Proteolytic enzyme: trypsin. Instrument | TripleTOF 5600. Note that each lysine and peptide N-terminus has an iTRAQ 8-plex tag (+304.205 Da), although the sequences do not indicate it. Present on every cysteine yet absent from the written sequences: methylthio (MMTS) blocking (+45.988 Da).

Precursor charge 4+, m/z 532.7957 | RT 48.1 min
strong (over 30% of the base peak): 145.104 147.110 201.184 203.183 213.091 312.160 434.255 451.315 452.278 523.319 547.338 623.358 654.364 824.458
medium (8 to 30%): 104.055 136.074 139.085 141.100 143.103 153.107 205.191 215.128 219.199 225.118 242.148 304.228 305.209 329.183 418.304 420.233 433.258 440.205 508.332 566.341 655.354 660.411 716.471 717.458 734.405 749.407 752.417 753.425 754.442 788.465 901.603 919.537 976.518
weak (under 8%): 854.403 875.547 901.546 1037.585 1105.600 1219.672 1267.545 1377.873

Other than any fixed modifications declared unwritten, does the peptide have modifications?
No, nothing to report.

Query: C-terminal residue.
Lysine, written K.

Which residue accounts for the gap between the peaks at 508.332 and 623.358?
A gap of 115.026 fits aspartate (D), residue mass 115.027.

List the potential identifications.
FAMVAPDVQIEDGK, very strong, 99%

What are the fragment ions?
- 104.055: imm(M)
- 305.209: intact tag
- 433.258: y(5)++
- 451.315: y(1)+
- 452.278: b(1)+
- 508.332: y(2)+
- 523.319: b(2)+
- 623.358: y(3)+
- 654.364: b(3)+
- 734.405: y(4)-H2O+
- 752.417: y(4)+
- 753.425: b(4)+
- 824.458: b(5)+
- 976.518: y(6)-NH3+

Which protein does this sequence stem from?
SUMO-activating enzyme subunit 2 (UBA2, Q9UBT2), residues 473 to 486.

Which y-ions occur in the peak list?
y1, y2, y3, y4 and y5.

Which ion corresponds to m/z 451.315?
At m/z 451.315 the ion is y(1)+, which denotes the last residue (K), charge 1+.

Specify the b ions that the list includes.
b1, b2, b3, b4 and b5.